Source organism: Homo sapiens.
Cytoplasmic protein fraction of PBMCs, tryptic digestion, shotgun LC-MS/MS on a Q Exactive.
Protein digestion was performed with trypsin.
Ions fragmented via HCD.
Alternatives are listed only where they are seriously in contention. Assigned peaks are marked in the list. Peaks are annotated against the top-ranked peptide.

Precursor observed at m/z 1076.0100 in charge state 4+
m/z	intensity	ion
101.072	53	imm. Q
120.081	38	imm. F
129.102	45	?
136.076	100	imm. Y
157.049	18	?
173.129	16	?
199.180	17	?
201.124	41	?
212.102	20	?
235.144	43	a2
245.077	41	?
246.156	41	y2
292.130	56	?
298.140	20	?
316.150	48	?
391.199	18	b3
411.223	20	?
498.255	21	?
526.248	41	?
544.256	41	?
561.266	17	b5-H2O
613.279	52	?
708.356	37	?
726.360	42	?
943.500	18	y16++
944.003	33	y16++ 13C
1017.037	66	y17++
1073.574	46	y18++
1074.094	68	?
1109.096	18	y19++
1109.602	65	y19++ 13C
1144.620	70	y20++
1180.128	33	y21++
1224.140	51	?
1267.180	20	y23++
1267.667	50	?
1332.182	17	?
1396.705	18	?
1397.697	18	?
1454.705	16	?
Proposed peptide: VYQTSPTDEDEEDEESSAAALFTSELLRQEQAKLNEAR picked at isotope +1, probability 60%
Measured neutral mass: 4300.011 Da (M+1 peak)